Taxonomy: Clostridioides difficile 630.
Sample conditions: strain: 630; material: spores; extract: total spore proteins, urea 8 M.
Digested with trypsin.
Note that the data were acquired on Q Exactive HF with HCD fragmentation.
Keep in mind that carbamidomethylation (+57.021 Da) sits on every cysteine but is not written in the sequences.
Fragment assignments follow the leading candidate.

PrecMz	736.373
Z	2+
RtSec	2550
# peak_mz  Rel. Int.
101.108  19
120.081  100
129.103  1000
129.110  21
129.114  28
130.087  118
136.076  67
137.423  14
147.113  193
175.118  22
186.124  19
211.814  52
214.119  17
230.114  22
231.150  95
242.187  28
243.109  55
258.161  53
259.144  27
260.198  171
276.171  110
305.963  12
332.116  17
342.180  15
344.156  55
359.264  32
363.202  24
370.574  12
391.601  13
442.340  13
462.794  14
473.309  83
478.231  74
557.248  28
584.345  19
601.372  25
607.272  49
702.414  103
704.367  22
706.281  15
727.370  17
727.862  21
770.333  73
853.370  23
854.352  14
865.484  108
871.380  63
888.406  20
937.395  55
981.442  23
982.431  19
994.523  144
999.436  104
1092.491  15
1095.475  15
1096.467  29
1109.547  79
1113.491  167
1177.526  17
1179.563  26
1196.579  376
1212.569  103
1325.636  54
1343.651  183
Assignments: y1-H2O at 129.103, y10 at 1196.579, y1 at 147.113, y11 at 1343.651, y2 at 260.198, b9 at 1113.491, y8 at 994.523, y1-NH3 at 130.087, b2 at 276.171, y7 at 865.484, b8 at 999.436, y6 at 702.414, F immonium at 120.081, y4 at 473.309, y9 at 1109.547, b4 at 478.231, b6 at 770.333, Y immonium at 136.076, b7 at 871.380, internal-TQN at 344.156, internal-QN at 243.109, b11 at 1325.636, b2-H2O at 258.161, b5 at 607.272, y3 at 359.264, b9-NH3 at 1096.467, b9++ at 557.248, y2-H2O at 242.187, b2-NH3 at 259.144, y10-NH3 at 1179.563, y5 at 601.372, b3 at 363.202, b7-H2O at 853.370, b8-H2O at 981.442, internal-TQ at 230.114, p-NH3++ at 727.862, internal-NV-CO at 186.124, y5-NH3 at 584.345, a1 at 101.108, internal-NV at 214.119, p-H2O++ at 727.370, b9-H2O at 1095.475, internal-QNV at 342.180, b7-NH3 at 854.352
Proposed peptide: KFSDEYTQNVLK
Estimated probability: 0.99
Theoretical neutral mass: 1470.7355 Da
Explained intensity: 87%
Cleavages seen: 11 of 11
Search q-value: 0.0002
Protein's organism: Clostridioides difficile